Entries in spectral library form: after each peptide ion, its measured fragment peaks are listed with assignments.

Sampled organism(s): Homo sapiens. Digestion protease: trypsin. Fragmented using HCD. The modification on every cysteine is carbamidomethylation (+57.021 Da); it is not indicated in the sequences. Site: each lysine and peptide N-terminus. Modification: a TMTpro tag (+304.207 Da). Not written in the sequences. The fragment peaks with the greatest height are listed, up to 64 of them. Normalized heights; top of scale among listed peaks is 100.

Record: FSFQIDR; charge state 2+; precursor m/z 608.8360
110.071[3]
112.087[8] <immonium R-NH3>
115.087[3]
116.071[8]
117.951[3]
118.062[3]
120.081[19] <immonium F>
157.108[3] <y1-H2O>
158.056[3]
158.092[10] <y1-NH3>
175.119[100] <y1>
197.128[3]
207.112[3]
227.752[3]
230.171[7]
235.107[5]
273.119[11] <y2-NH3>
276.134[7]
290.145[4] <y2>
305.216[4] <tag ion>
363.166[9] <int SFQ>
386.203[4] <y3-NH3>
388.216[3]
403.229[4] <y3>
424.290[4] <a1>
451.321[3]
452.283[10] <b1>
514.258[5] <y4-NH3>
521.305[6] <b2-H2O>
531.290[4] <y4>
539.315[18] <b2>
599.886[4]
658.389[5] <a3>
668.373[4] <b3-H2O>
678.356[5] <y5>
686.384[16] <b3>
703.410[4]
765.386[10] <y6>
786.447[5] <a4>
814.441[20] <b4>
882.413[3]
885.427[3]
886.430[3]
912.454[4]
927.522[3] <b5>
969.479[3]
984.493[3]
987.498[7]
1037.505[4]
1038.500[8]
1041.510[6]
1042.526[13]
1043.517[12]
1054.529[18]
1055.525[44]
1056.525[54]
1059.536[48]
1060.538[60]
1061.543[67]
1083.524[3]
1085.523[3]
1087.526[3]
1088.533[4]
1089.539[4]
Est. probability: 99%